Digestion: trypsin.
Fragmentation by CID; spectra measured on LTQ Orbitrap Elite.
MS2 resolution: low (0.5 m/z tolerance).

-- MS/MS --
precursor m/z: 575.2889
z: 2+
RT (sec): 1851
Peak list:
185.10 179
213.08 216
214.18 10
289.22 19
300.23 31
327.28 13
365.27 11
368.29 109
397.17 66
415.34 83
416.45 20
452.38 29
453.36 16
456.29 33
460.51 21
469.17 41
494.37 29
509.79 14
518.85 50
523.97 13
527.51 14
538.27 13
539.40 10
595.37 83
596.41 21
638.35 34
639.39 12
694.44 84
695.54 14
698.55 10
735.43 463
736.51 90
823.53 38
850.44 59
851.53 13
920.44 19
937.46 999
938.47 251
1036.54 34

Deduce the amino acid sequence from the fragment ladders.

The precursor is at m/z 575.2889, its charge is 2+, and its neutral mass is 1148.563 Da.

With water plus a proton (19.018) as the starting point, the y ladder from the C-terminus reads:
y2 289.22: +270.20 = a mass that would fit N + R
y3 452.38: +163.16 = Y
y4 638.35: +185.97 = W
y5 735.43: +97.08 = P
y6 850.44: +115.01 = D
y7 937.46: +87.02 = S
y8 1036.54: +99.08 = V
Last y ion to whole peptide (MH+): 113.03 = L/I

b series | from N-terminus | start H+ (1.007):
b2 213.08: +212.07 = a mass that would fit D + P, or L/I + V
b3 300.23: +87.15 = S
b4 415.34: +115.11 = D

Combined: LVSDPWY<270.20>. These steps give only the mass of each gap. Any L could be I.

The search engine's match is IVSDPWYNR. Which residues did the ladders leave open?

NR weighs 270.144, for the gap of 270.20.
The whole peptide comes to 1148.561 Da, against 1148.563 measured.

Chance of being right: 99%
Fragment annotation: 289.22 y(2) | 452.38 y(3) | 638.35 y(4) | 735.43 y(5) | 368.29 y(5)(2+) | 850.44 y(6) | 937.46 y(7) | 469.17 y(7)(2+) | 1036.54 y(8) | 518.85 y(8)(2+) | 213.08 b(2) | 300.23 b(3) | 415.34 b(4) | 397.17 b(4)-H2O | 494.37 b(5)-H2O | 185.10 a(2) | 416.45 b(4) 13C | 639.39 y(4) 13C | 736.51 y(5) 13C | 851.53 y(6) 13C | 938.47 y(7) 13C